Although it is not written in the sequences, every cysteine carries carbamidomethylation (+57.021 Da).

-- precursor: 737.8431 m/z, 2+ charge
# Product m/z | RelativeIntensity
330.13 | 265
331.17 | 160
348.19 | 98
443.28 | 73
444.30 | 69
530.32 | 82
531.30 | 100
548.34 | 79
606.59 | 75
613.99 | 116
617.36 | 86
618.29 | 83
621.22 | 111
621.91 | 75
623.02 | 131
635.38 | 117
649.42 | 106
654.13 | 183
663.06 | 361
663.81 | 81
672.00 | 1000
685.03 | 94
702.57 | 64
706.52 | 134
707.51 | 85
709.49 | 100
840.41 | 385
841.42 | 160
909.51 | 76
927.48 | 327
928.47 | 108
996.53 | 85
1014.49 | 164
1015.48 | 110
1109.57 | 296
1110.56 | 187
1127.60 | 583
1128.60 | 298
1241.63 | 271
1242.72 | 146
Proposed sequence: MVVQHNLSAM[+15.9949]NTN
Match confidence: moderate
Other contenders: M[+15.9949]VVQHNLSAMNTN - very weak
The peaks do not settle the modification site.
Ion assignments (top candidate):
- b3, 330.13
- y3, 348.19
- y5-H2O, 548.34
- y11-H2O++, 613.99
- y11++, 623.02
- y6-H2O, 635.38
- b12++, 672.00
- b6, 709.49
- b8, 909.51
- b10-H2O, 1109.57
- b10, 1127.60
- b10 isotope, 1128.60
- b11, 1241.63
- b11 isotope, 1242.72

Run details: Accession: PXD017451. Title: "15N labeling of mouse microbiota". Sample details: organism: Mus musculus gut microbiota; material: stool; treatment: 15N-labelled diet; mixture: labelled sample plus unlabelled day 0 reference. Proteolysis was carried out with trypsin. Measured on LTQ Orbitrap Elite (CID). MS2 resolution: low (0.5 m/z tolerance).